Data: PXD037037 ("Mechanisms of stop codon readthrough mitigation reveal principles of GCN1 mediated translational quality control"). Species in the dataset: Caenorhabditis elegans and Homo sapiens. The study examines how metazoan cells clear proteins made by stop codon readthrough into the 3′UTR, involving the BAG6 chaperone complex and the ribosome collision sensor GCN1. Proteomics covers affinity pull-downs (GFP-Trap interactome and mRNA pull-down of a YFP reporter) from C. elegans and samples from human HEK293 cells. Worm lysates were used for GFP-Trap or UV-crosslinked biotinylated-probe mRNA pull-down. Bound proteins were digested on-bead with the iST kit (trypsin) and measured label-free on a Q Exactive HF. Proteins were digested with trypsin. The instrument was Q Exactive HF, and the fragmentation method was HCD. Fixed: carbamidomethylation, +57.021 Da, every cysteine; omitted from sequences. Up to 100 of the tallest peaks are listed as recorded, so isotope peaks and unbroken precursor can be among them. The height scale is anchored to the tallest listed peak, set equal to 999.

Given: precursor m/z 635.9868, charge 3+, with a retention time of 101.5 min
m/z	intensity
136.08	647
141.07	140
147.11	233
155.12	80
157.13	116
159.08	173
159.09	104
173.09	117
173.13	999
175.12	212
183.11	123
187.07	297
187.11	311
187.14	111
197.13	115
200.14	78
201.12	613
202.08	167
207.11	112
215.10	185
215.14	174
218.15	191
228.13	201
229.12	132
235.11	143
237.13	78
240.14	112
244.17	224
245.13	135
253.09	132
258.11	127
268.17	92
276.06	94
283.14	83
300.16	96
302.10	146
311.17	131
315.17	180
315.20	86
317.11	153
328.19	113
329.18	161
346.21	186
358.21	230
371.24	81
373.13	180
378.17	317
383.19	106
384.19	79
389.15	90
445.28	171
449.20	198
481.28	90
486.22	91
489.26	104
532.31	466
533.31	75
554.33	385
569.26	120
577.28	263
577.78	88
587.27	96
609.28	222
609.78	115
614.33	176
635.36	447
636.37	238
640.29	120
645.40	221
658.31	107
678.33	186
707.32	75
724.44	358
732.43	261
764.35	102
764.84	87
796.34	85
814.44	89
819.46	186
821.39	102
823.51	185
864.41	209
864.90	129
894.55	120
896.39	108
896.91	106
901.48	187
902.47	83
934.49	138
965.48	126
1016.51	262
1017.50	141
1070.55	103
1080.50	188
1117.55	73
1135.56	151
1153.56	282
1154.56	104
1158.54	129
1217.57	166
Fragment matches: y(1) +K = 147.11 | y(2) +A = 218.15 | y(3) +Q = 346.21 | y(4) +V = 445.28 | y(5) +S = 532.31 | y(6) +L = 645.40 | y(7) +S = 732.43 | y(8) +S = 819.46 | y(9) +D = 934.49 | y(11) +SN = 1135.56 | b(2) +AD = 187.07 | b(3) +A = 258.11 | b(4) +D = 373.13 | b(5) +L = 486.22 | b(6) +T = 587.27 | b(7) +A = 658.31 | y(2)-18 = 200.14 | y(2)-17 = 201.12 | y(3)-17 = 329.18 | y(11)-18 = 1117.55 | b(6)-18 = 569.26 | b(7)-18 = 640.29 | a(2) = 159.08 | ADL internal = 300.16 | DAD internal = 302.10 | ISN internal = 315.17 | SND internal = 317.11 | y(5) M+1 = 533.31
Ranking:
1. ADADLTAISNDSSLSVQAK (0.99)
Molecular formula: C78H132N22O33
Cleavages seen: 16 of 18
Residues the ladder does not order: A1-D2, S9-N10